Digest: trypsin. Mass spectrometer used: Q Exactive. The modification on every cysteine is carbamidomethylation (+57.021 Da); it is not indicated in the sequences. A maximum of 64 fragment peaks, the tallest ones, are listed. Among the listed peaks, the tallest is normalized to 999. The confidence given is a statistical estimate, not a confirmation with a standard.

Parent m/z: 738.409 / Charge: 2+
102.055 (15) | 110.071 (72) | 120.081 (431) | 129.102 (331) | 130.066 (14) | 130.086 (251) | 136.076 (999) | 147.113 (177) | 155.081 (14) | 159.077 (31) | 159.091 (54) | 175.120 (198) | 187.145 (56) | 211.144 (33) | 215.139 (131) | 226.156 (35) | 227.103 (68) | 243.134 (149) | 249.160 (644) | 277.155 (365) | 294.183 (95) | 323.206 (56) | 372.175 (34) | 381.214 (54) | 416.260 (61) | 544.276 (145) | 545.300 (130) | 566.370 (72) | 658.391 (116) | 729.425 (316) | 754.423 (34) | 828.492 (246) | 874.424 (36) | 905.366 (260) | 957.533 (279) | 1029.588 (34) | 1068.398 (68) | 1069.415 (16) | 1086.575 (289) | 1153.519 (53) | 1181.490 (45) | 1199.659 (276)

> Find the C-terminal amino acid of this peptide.
The residue is arginine (R).

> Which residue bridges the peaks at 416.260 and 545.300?
Gap of 129.040 observed, consistent with residue mass 129.043 for glutamate (E).

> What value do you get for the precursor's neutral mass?
The m/z less the proton mass (1.00728), all multiplied by 2, is 1474.803 Da.

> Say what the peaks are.
y1 +R (175.120) | y3 +QI (416.260) | y4 +E (545.300) | y5 +L (658.391) | y6 +A (729.425) | y7 +V (828.492) | y8 +E (957.533) | y9 +E (1086.575) | y10 +L (1199.659) | b2 +YL (277.155) | a2 (249.160) | internal LE-CO (215.139) | internal LE (243.134) | internal LEE (372.175) | Imm-E (102.055) | Imm-Y (136.076)

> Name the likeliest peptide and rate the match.
YLLEEVALEQIR [0.99]

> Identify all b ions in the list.
b2.

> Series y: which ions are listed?
y1, y3, y4, y5, y6, y7, y8, y9 and y10.

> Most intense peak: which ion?
The ion observed at m/z 136.076 is Imm-Y. It represents the immonium ion of tyrosine.